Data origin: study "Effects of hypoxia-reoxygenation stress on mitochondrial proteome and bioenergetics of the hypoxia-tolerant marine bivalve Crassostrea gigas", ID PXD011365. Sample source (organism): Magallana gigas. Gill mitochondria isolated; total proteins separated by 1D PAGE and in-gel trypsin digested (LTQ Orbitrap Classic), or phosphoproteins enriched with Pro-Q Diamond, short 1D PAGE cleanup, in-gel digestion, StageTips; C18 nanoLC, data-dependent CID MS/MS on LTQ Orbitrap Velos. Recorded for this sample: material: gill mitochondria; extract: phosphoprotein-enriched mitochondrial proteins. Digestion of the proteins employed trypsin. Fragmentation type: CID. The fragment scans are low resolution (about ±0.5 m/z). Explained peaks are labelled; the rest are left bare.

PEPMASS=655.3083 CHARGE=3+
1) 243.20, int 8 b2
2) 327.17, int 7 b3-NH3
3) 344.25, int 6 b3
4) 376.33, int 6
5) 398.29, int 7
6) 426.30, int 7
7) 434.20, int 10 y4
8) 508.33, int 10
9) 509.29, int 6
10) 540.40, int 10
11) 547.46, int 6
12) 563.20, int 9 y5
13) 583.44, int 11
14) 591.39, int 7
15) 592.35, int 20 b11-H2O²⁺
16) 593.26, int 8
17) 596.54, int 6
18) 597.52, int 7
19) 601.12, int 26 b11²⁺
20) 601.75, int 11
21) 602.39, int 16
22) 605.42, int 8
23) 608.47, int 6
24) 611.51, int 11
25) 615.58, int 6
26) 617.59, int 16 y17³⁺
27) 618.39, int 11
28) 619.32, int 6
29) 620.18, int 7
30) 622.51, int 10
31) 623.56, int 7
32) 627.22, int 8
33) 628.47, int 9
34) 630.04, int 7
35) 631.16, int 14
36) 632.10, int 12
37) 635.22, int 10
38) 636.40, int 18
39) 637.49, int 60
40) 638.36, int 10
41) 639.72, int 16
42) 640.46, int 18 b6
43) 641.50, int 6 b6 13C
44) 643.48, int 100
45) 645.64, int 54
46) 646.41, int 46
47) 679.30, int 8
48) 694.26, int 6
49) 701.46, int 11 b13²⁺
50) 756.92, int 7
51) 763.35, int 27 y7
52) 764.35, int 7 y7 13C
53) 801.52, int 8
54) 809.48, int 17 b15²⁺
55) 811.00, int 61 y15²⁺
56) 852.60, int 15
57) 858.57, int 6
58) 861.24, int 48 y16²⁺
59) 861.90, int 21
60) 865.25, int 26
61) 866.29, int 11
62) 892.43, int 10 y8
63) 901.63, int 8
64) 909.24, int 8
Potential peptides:
1) NQTPAKEDSTELSESEAK (99%)
Mass error: +0.6 ppm; Cleavages seen: 9 of 17; Protein match: Tudor domain-containing protein 1 (A0A8W8KQL6)